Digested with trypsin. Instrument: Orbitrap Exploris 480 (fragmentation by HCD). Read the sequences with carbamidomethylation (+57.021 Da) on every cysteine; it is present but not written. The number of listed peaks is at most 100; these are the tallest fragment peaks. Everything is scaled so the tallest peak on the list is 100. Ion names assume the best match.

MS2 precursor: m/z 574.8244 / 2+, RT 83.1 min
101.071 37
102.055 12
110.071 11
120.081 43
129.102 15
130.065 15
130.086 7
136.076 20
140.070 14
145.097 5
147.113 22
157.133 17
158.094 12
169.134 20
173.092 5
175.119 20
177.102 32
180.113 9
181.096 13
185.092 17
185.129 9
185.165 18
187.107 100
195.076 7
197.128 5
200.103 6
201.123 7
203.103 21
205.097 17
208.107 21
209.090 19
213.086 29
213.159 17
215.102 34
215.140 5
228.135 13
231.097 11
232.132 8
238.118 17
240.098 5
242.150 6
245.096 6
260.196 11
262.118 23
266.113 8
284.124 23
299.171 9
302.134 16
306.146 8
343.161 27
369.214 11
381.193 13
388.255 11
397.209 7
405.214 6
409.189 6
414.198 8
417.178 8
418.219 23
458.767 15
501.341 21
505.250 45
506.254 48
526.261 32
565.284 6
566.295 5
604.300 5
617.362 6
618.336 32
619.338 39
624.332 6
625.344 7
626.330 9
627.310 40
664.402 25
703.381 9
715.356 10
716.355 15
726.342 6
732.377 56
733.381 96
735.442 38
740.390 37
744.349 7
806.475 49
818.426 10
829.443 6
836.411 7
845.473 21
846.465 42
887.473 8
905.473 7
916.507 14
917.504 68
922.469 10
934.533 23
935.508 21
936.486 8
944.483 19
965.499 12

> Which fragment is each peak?
| m/z | ion |
|---|---|
| 147.113 | y1 +K |
| 260.196 | y2 +L |
| 388.255 | y3 +Q |
| 501.341 | y4 +L |
| 664.402 | y5 +Y |
| 735.442 | y6 +A |
| 806.475 | y7 +A |
| 934.533 | y8 +Q |
| 215.102 | b2 +DV |
| 343.161 | b3 +Q |
| 414.198 | b4 +A |
| 129.102 | y1-H2O |
| 130.086 | y1-NH3 |
| 917.504 | y8-NH3 |
| 744.349 | b7-NH3 |
| 187.107 | a2 |
| 299.171 | internal-VQA |
| 306.146 | internal-AAY |
| 405.214 | internal-YLQ |
| 101.071 | Imm-Q |
| 136.076 | Imm-Y |

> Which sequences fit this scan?
DVQAAYLQLK
Match probability: 90%
Likely co-fragmented peptide: ETALNLSGWR [z=2] - y1 175.119, b2 231.097, b3 302.134, y3 418.219, y4 505.250, y5 618.336, y6 732.377